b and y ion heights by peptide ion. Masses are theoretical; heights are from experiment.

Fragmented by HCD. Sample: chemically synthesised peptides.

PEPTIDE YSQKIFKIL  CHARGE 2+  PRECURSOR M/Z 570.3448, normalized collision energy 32
132.102, 250 y1
245.186, 729 y2
251.103, 390 b2
373.281, 250 y3
379.161, 170 b3
381.268, 30 y6²⁺
445.297, 40 y7²⁺
448.255, 250 b7²⁺
488.813, 350 y8²⁺
504.797, 999 b8²⁺
507.256, 380 b4
520.349, 230 y4
620.340, 999 b5
633.433, 170 y5
761.528, 320 y6
767.409, 819 b6
889.587, 130 y7
895.504, 420 b7
976.619, 180 y8
1008.588, 130 b8

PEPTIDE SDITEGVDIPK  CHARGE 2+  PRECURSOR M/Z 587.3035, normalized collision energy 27
147.113, 50 y1
203.066, 190 b2
244.166, 509 y2
316.150, 190 b3
357.250, 70 y3
417.198, 160 b4
429.732, 40 y8²⁺
472.277, 90 y4
486.274, 100 y9²⁺
546.241, 40 b5
603.262, 20 b6
628.366, 460 y6
702.330, 30 b7
757.409, 480 y7
817.357, 50 b8
858.457, 999 y8
930.441, 30 b9
971.541, 180 y9
1086.568, 10 y10

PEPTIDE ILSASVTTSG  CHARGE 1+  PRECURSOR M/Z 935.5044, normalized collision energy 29
163.071, 139 y2
227.175, 813 b2
264.119, 372 y3
314.207, 674 b3
365.167, 604 y4
385.245, 418 b4
472.277, 953 b5
551.267, 139 y6
571.345, 999 b6
672.393, 581 b7
709.336, 163 y8
773.440, 186 b8
822.420, 46 y9
860.472, 70 b9

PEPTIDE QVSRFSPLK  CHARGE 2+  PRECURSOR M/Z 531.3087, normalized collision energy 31
147.113, 899 y1
228.134, 40 b2
260.197, 40 y2
353.188, 120 b6²⁺
357.250, 280 y3
401.714, 160 b7²⁺
444.282, 50 y4
471.267, 40 b4
705.368, 669 b6
802.421, 50 b7
834.483, 529 y7
915.505, 999 b8

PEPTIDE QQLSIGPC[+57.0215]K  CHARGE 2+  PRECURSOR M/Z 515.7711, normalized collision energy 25
147.113, 70 y1
257.124, 130 b2
307.143, 30 y2
370.208, 40 b3
387.713, 70 y7²⁺
404.196, 150 y3
461.218, 999 y4
574.302, 250 y5
661.334, 490 y6
774.418, 340 y7
902.476, 20 y8

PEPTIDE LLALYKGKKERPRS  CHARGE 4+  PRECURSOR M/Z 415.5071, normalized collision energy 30
106.050, 20 y1
227.175, 70 b2
258.152, 20 y6³⁺
298.213, 30 b3
359.204, 20 y3
362.556, 20 y9³⁺
386.725, 20 y6²⁺
416.911, 190 y10³⁺
450.772, 10 y7²⁺
454.605, 230 y11³⁺
478.284, 999 y12³⁺
479.283, 410 y8²⁺
515.305, 10 y4
515.979, 410 y13³⁺
543.331, 360 y9²⁺
624.862, 599 y10²⁺
681.404, 180 y11²⁺
716.923, 70 y12²⁺

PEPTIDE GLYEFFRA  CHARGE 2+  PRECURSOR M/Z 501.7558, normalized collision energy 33
171.113, 140 b2
246.156, 60 y2
334.176, 50 b3
393.224, 180 y3
416.703, 30 y6²⁺
457.232, 30 b7²⁺
540.293, 999 y4
669.336, 899 y5
832.399, 939 y6

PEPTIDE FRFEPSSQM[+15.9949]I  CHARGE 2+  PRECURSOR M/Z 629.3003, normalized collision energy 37
132.102, 50 y1
279.137, 330 y2
304.177, 220 b2
339.174, 100 b5²⁺
382.690, 110 b6²⁺
407.196, 10 y3
426.206, 30 b7²⁺
451.245, 80 b3
490.235, 20 b8²⁺
580.288, 999 b4
677.341, 100 b5
678.313, 80 y6
764.373, 320 b6
851.405, 320 b7
979.463, 480 b8
1126.499, 30 b9

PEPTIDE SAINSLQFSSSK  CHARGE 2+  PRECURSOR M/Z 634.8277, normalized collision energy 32
147.113, 100 y1
159.076, 440 b2
234.145, 140 y2
272.160, 210 b3
321.177, 240 y3
386.203, 60 b4
408.209, 420 y4
473.235, 60 b5
499.251, 10 y9²⁺
555.277, 549 y5
555.793, 20 y10²⁺
586.320, 30 b6
683.336, 450 y6
796.420, 350 y7
883.452, 639 y8
997.495, 999 y9
1110.579, 150 y10

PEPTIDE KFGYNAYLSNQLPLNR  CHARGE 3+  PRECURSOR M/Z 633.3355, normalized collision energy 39
175.119, 140 y1
250.153, 110 y4²⁺
276.171, 10 b2
289.162, 60 y2
333.192, 10 b3
402.246, 100 y3
496.255, 30 b4
499.299, 999 y4
610.298, 30 b5
612.383, 220 y5
681.336, 190 b6
740.441, 70 y6
844.399, 160 b7
854.484, 50 y7
941.516, 120 y8
957.483, 60 b8
1044.515, 20 b9
1054.600, 30 y9
1158.558, 20 b10

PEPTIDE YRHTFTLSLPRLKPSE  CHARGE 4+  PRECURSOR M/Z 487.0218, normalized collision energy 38
148.060, 400 y1
229.119, 529 b3²⁺
235.092, 360 y2
279.643, 569 b4²⁺
320.172, 899 b2
332.145, 999 y3
353.177, 190 b5²⁺
403.701, 220 b6²⁺
413.743, 230 y7²⁺
414.247, 100 y11³⁺
457.231, 989 b3
460.240, 140 y4
470.285, 100 y8²⁺
495.949, 10 b12³⁺
503.759, 70 b8²⁺
513.801, 400 y9²⁺
558.278, 390 b4
560.301, 10 b9²⁺
570.343, 300 y10²⁺
570.998, 10 b14³⁺
573.324, 20 y5
594.672, 20 y15³⁺
620.867, 250 y11²⁺
686.878, 30 b11²⁺
694.401, 50 y12²⁺
705.347, 110 b5
729.425, 30 y6
743.420, 30 b12²⁺
806.394, 80 b6
807.467, 50 b13²⁺
826.478, 599 y7
939.562, 110 y8
1006.510, 30 b8
1026.594, 529 y9
1139.678, 90 y10
1240.726, 40 y11

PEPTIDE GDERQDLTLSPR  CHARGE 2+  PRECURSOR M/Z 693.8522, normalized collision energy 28
272.172, 20 y2
359.204, 20 y3
458.199, 10 b4
543.307, 50 y9²⁺
573.336, 20 y5
607.828, 999 y10²⁺
686.420, 70 y6
701.285, 60 b6
801.446, 10 y7
929.505, 20 y8
1028.501, 10 b9
1115.533, 20 b10